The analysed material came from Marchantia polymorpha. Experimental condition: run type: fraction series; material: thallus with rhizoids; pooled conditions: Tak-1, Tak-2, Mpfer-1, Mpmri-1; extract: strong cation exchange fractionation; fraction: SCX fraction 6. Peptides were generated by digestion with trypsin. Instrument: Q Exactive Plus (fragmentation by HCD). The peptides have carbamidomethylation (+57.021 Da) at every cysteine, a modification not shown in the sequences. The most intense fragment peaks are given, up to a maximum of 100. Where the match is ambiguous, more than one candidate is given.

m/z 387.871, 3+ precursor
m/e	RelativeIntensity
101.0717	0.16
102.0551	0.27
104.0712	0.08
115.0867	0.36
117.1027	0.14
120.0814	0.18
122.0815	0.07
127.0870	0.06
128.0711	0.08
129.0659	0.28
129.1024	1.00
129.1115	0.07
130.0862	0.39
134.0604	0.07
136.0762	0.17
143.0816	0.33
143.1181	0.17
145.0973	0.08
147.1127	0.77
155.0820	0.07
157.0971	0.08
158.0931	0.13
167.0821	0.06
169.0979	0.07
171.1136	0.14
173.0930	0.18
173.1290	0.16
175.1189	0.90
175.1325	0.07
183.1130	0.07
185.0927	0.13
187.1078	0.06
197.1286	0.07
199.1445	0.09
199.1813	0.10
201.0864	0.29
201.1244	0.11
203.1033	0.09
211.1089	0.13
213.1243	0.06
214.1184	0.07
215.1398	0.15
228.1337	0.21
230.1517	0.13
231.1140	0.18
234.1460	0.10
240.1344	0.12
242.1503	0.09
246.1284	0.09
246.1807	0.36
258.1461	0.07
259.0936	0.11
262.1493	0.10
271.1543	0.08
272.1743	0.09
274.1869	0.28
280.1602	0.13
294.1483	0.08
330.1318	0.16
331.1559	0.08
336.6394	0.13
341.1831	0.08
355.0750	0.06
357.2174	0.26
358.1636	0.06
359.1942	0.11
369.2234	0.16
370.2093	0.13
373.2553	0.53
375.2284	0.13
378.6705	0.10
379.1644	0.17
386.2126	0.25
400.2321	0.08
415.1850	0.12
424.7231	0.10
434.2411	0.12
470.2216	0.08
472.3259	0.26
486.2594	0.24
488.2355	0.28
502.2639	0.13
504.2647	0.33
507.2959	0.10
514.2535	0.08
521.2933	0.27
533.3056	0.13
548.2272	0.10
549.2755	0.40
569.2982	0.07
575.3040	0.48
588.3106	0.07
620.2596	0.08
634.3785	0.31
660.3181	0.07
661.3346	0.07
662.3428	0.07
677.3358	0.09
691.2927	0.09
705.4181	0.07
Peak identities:
y1 147.1127
y2 246.1807
y3 375.2284
y4 504.2647
y5 575.3040
b2 230.1517
b3 359.1942
b4 488.2355
y1-H2O 129.1024
y1-NH3 130.0862
y3-H2O 357.2174
y4-H2O 486.2594
b2-NH3 213.1243
b3-H2O 341.1831
b4-H2O 470.2216
b5-H2O 569.2982
int. AEE 330.1318
int. EEV 358.1636
E immonium 102.0551
Match: TKEEVAEEVK
Conf.: confident, 99%
Formula: C49H84N12O20
Share of listed intensity explained: 31%
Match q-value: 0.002
Residues whose order the peaks leave open: T1-K2